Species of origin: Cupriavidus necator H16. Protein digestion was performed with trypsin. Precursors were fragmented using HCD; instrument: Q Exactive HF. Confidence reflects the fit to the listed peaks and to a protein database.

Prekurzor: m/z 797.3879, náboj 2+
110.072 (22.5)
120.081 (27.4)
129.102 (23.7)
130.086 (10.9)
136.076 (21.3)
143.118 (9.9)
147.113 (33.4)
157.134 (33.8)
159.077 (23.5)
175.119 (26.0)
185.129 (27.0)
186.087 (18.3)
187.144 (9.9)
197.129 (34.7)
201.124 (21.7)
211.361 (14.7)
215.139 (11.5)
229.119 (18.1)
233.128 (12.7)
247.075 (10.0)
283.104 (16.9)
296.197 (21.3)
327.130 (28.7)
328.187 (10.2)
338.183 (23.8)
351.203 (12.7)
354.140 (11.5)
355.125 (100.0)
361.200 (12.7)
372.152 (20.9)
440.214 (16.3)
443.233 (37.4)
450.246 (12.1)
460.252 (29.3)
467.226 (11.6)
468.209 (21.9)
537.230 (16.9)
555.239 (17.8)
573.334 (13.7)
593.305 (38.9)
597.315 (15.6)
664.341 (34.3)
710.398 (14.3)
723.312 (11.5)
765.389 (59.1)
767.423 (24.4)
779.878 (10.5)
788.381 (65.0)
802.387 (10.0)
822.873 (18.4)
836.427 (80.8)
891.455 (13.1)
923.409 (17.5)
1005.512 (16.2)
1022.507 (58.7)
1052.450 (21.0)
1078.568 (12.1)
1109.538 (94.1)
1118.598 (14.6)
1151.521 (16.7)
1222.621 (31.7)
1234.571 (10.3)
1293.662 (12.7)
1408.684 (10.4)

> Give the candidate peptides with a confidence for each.
QGN(deam)ALSWATAGGQGFK
P(correct): 0.99

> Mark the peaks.
b4-NH3+ = 355.125, y11+ = 1109.538, y9+ = 836.427, p-H2O++ = 788.381, y8+ = 765.389, y10+ = 1022.507, y6+ = 593.305, y7+ = 664.341, int AL-CO = 157.134, y1+ = 147.113, y12+ = 1222.621, imm(F) = 120.081, int AL = 185.129, y1-H2O+ = 129.102, b5-NH3+ = 468.209, int LS = 201.124, b4+ = 372.152, b2+ = 186.087, b6-NH3+ = 555.239, b3-H2O+ = 283.104, y13+ = 1293.662, y3+ = 351.203, b5-H2O+ = 467.226, b4-H2O+ = 354.140, y1-NH3+ = 130.086, y14+ = 1408.684

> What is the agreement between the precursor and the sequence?
The calculated m/z comes out at 797.3864, for an error of +1.8 ppm.